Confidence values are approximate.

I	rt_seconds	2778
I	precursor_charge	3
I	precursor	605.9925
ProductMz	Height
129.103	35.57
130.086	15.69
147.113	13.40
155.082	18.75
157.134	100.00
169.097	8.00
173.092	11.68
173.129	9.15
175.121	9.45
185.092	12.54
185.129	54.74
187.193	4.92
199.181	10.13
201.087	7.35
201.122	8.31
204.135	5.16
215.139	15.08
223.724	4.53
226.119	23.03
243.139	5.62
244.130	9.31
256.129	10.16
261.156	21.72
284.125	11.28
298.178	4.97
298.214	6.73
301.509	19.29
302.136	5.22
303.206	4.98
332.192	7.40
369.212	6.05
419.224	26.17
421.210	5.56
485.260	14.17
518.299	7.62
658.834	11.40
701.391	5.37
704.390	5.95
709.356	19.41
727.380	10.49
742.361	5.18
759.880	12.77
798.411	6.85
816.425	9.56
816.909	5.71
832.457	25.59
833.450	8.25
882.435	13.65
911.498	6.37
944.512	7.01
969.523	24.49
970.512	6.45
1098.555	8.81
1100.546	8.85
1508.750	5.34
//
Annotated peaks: 147.113 (y1 +K) | 261.156 (y2 +N) | 332.192 (y3 +A) | 419.224 (y4 +S) | 518.299 (y5 +V) | 704.390 (y7 +SV) | 832.457 (y9 +GA) | 969.523 (y10 +H) | 485.260 (y10^2) | 1098.555 (y11 +E) | 658.834 (y13^2 +AF) | 709.356 (y14^2 +T) | 759.880 (y15^2 +T) | 816.425 (y16^2 +I) | 185.129 (b2 +AL) | 298.214 (b3 +I) | 129.103 (y1-18) | 130.086 (y1-17) | 244.130 (y2-17) | 157.134 (a2) | 155.082 (int TA-18) | 173.092 (int TA) | 215.139 (int IT) | 421.210 (int TTAF)
ID: ALITTAFEHGASVVSANK
Confidence: firm
Theoretical neutral mass: 1814.9527 Da
Precursor error: +1.7 ppm
Intensity explained: 65%
Precursor neutral mass: 1814.956 Da

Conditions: organism=Streptomyces peucetius subsp. caesius. The digesting enzyme was trypsin. Peptides were fragmented with HCD and the spectra were recorded on Q Exactive HF.